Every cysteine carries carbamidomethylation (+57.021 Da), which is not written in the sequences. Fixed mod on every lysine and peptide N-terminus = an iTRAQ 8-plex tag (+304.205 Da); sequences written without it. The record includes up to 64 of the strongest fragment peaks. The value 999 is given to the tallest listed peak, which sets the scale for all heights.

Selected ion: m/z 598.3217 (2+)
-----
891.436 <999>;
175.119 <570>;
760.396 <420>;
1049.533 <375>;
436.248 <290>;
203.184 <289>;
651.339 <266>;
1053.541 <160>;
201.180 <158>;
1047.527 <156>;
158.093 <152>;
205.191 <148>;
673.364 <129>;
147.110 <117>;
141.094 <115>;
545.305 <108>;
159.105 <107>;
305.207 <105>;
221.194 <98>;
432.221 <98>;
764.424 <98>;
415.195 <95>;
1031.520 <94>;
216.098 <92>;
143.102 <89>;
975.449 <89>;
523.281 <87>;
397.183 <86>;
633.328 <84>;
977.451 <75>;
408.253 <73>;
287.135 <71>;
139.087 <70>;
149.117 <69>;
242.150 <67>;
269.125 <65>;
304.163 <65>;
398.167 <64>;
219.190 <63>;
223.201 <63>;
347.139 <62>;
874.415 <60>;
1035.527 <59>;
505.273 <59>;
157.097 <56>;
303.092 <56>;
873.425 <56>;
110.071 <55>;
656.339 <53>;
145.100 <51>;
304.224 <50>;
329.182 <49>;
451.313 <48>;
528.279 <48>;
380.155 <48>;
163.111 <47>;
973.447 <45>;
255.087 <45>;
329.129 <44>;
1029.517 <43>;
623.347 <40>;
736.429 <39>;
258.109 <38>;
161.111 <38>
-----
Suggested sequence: MSQLQER (confidence 0.99)
Mods: only the fixed ones; Molecular formula: C42[13C]7H86N15[15N]O16S; Calculated monoisotopic mass: 1194.6334 Da; Precursor error: -3.8 ppm; Bonds covered: 6 of 6; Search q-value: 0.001; Measured neutral mass: 1194.629 Da
Peak assignments: {"y1-NH3": 158.093, "y1": 175.119, "y2-NH3": 287.135, "y2": 304.163, "int. SQL": 329.182, "a1": 408.253, "y3-NH3": 415.195, "y3": 432.221, "b1": 436.248, "b2-H2O": 505.273, "b2": 523.281, "y4-NH3": 528.279, "y4": 545.305, "a3": 623.347, "b3-H2O": 633.328, "b3": 651.339, "y5-NH3": 656.339, "y5": 673.364, "a4": 736.429, "y6": 760.396, "b4": 764.424}

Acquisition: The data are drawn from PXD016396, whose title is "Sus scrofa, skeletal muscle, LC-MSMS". The sample was prepared from Sus scrofa domesticus. Experimental condition: run type: fraction series; strain: Duroc x Landrace x Large White crossbred; material: longissimus dorsi skeletal muscle; multiplexed diets: control (1.31% lysine), lysine deficiency (0.83% lysine), lysine rescue, pooled reference; fraction: 12. Protein cleavage by trypsin. Mass spectrometer Orbitrap Fusion, fragmentation HCD.